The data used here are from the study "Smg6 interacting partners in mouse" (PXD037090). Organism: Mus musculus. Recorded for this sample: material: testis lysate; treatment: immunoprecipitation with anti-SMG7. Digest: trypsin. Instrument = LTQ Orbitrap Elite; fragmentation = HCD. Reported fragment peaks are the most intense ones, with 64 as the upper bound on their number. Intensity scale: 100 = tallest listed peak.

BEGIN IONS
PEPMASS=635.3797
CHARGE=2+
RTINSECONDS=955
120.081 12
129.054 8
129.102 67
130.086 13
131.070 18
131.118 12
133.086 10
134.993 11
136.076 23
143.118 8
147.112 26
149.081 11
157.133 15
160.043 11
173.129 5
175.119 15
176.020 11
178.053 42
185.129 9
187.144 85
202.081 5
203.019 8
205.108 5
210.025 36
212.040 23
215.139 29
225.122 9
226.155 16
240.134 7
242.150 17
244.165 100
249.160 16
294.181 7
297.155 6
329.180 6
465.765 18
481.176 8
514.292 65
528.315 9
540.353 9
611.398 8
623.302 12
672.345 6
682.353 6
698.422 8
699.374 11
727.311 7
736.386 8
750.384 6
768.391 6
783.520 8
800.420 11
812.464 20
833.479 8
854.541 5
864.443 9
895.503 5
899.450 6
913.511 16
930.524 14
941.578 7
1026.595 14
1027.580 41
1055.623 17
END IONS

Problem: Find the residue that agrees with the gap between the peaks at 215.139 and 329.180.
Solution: The distance between the peaks is 114.041, which fits the residue mass of asparagine (N), 114.043.

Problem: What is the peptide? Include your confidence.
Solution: TLNSAANKLIPK
Confidence: firm

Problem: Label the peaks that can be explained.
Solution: 129.102 = y1-H2O, 130.086 = y1-NH3, 147.112 = y1, 187.144 = a2, 215.139 = b2, 226.155 = y2-H2O, 244.165 = y2, 329.180 = b3, 528.315 = y10++, 800.420 = b8, 854.541 = y8, 895.503 = b9-H2O, 913.511 = b9, 941.578 = y9, 1026.595 = b10, 1055.623 = y10

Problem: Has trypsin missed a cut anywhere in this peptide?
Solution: The peptide has 1, after K8.

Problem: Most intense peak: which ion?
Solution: The signal at m/z 244.165 corresponds to y2, namely the last 2 residues (PK), charge 1+.

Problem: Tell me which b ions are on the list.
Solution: b2, b3, b8, b9 and b10.